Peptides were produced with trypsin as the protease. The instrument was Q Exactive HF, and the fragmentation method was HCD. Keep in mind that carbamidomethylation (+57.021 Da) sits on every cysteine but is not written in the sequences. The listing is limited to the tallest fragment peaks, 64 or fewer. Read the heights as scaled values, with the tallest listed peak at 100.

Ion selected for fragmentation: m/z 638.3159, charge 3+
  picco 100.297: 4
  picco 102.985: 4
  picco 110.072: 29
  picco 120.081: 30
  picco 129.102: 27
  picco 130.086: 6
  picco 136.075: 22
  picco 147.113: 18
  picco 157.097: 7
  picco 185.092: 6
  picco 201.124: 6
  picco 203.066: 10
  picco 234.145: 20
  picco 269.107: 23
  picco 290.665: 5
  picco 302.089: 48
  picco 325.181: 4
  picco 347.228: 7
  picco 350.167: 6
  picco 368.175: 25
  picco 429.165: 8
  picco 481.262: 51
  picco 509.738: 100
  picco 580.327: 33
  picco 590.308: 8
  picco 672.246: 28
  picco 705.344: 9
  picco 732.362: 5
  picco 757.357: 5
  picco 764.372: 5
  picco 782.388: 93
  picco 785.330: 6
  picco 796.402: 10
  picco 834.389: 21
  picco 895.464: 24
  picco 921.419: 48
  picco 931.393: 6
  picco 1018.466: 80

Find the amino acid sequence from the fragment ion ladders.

In neutral form, the 3+ precursor at m/z 638.3159 has a mass of 1911.926 Da.

y-ion series, C-terminus onward, starting at 19.018 (water plus a proton):
y1 147.113: +128.095 = K
y2 234.145: +87.032 = S
y3 347.228: +113.083 = L/I
y5 590.308: +243.080 = possibly D + Q, or E + N (order not shown)
y6 705.344: +115.036 = D
y7 834.389: +129.045 = E
y8 921.419: +87.030 = S
y9 1018.466: +97.047 = P
Delta (MH+ - last y): 894.47 = an unassigned stretch

With a proton (1.007) as the starting point, the b ladder from the N-terminus reads:
b2 269.107: +268.100 = possibly H + M (order not shown)
b3 368.175: +99.068 = V
b4 481.262: +113.087 = L/I
b5 580.327: +99.065 = V
b7 782.388: +202.061 = possibly A + M, or D + S (order not shown)
b8 895.464: +113.076 = L/I

Reading, N- to C-terminus: (268.100 Da)VLV(202.061 Da)LPSED(243.080 Da)LSK (unresolved stretches are given as masses). Each L may be isoleucine.

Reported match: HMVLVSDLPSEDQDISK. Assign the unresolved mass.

HM weighs 268.099, for the gap of 268.100.
SD weighs 202.059, for the gap of 202.061.
QD weighs 243.086, for the gap of 243.080.
The whole peptide comes to 1911.925 Da, against 1911.926 measured.

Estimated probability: 0.99
Annotation: 110.072: immonium H, 129.102: y1-H2O, 130.086: y1-NH3, 147.113: y1, 157.097: int(PS-CO), 185.092: int(PS), 201.124: int(IS), 203.066: int(SD), 234.145: y2, 269.107: b2, 290.665: b5^2, 325.181: b6-H2O^2, 347.228: y3, 350.167: b3-H2O, 368.175: b3, 429.165: int(PSED), 481.262: b4, 509.738: y9^2, 580.327: b5, 590.308: y5, 672.246: int(PSEDQD), 705.344: y6, 764.372: b7-H2O, 782.388: b7, 834.389: y7, 895.464: b8, 921.419: y8, 1018.466: y9